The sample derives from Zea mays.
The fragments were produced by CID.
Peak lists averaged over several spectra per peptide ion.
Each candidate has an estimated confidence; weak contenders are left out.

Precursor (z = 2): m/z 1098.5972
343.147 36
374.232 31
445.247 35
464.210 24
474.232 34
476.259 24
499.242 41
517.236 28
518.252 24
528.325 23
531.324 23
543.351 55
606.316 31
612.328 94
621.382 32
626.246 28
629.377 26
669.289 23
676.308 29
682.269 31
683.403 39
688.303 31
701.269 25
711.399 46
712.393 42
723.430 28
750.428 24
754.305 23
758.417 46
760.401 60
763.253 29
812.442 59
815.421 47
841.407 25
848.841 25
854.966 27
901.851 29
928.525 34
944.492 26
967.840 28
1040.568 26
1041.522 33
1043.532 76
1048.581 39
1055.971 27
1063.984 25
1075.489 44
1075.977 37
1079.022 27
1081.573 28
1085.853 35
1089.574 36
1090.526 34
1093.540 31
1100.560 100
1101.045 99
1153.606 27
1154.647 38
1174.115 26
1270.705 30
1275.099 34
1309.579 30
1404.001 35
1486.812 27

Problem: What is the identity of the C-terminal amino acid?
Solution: It is arginine (R).

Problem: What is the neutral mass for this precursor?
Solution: The value is 2195.180 Da, the product of (m/z − 1.00728) and 2.

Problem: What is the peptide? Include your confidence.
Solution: LQEQLVTDLLDIGELAGGGVR (99%)

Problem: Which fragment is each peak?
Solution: 612.328 (b5); 1043.532 (y11); 812.442 (b7); 815.421 (y9); 711.399 (b6); 758.417 (y8); 712.393 (b6 13C); 499.242 (b4); 683.403 (a6); 1089.574 (parent-H2O^2+); 445.247 (y5); 928.525 (y10); 1153.606 (b10); 629.377 (y7); 1040.568 (b9)

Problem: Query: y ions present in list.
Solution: y5, y7, y8, y9, y10 and y11.